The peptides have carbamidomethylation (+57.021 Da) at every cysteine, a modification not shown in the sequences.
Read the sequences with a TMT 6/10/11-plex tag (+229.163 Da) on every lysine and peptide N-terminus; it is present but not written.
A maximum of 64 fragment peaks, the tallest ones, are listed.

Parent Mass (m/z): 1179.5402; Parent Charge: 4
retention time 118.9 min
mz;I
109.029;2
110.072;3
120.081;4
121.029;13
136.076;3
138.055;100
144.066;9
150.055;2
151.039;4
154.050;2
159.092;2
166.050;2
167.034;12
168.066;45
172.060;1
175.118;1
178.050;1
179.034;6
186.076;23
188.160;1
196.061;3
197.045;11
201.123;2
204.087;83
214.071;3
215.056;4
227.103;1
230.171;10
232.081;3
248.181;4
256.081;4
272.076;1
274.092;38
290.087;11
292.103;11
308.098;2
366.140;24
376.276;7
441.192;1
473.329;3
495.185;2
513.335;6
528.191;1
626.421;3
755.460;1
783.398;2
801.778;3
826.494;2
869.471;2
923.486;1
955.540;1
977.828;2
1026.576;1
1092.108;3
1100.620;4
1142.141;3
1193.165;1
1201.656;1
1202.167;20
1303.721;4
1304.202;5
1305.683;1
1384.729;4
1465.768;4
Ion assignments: 376.28 y1 +K; 513.34 y2 +H; 626.42 y3 +I; 755.46 y4 +E; 826.49 y5 +A; 955.54 y6 +E; 1026.58 y7 +A; 138.06 HexNAc fragment oxonium; 144.07 HexNAc fragment oxonium; 168.07 HexNAc-2H2O oxonium; 186.08 HexNAc-H2O oxonium; 204.09 HexNAc oxonium; 366.14 HexHexNAc oxonium; 528.19 Hex2HexNAc oxonium; 801.78 Y1^3; 869.47 Y2^3; 923.49 Y3^3; 1100.62 Y0^2; 1202.17 Y1^2; 1303.72 Y2^2; 1384.73 Y3^2; 1465.77 Y4^2; 110.07 imm(H); 120.08 imm(F); 230.17 cleaved tag
Leading candidate: GLGFNLTELAEAEIHK carrying about 2515 Da of N-glycan of unsettled composition
Est. probability: 0.90
Alternative assignments: none close
Observed mass: 4714.132 Da

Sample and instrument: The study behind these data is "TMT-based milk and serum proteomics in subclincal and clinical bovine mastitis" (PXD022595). Species sampled: Bos taurus. Sample conditions: material: serum. The enzyme used for digestion was trypsin. Measurements were performed with Q Exactive as the instrument.